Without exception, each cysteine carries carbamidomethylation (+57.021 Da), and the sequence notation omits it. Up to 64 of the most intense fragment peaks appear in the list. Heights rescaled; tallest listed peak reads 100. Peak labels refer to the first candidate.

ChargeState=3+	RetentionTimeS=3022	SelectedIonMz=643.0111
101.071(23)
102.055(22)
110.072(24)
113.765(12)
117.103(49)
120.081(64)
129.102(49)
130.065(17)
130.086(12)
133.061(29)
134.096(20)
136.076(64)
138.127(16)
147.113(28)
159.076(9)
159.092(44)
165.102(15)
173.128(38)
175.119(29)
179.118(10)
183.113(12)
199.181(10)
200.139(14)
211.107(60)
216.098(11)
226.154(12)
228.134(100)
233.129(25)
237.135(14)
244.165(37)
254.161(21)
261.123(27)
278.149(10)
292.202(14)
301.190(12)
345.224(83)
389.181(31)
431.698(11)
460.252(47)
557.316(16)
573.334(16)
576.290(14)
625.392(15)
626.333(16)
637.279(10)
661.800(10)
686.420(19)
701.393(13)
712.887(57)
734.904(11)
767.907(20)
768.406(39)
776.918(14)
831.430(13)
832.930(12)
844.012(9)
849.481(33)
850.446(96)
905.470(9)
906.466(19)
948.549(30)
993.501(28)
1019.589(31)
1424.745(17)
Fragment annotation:
b2 228.134
y16++ 850.446
y3 345.224
imm(F) 120.081
imm(Y) 136.076
b2-NH3 211.107
y14++ 712.887
y4 460.252
y15-NH3++ 768.406
y7 849.481
y9 1019.589
y8 948.549
y1 175.119
imm(H) 110.072
imm(Q) 101.071
y15-H2O++ 767.907
y6 686.420
y5 573.334
a2 200.139
y15++ 776.918
y17-H2O++ 905.470
Best candidate: VQFQGGGPHAVYLLDGLR
Probability correct: 0.99
Next best: none
Modifications: none; Theoretical neutral mass: 1926.0112 Da; Precursor mass error: +0.2 ppm; Bond coverage: 11 of 17; Source protein: Diacylglycerol acyltransferase/mycolyltransferase Ag85C (fbpC, P9WQN9); Taxon: Mycobacterium tuberculosis; Measured neutral mass: 1926.011 Da; Order taken from the database: V1-Q2, G5-H9, G16-L17

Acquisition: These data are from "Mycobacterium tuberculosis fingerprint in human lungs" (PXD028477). Species in the dataset: Homo sapiens and Mycobacterium tuberculosis H37Rv. Sample details: material: exhaled breath condensate; extract: total protein, trypsin digest. The protease used was trypsin. Instrument | Q Exactive HF-X.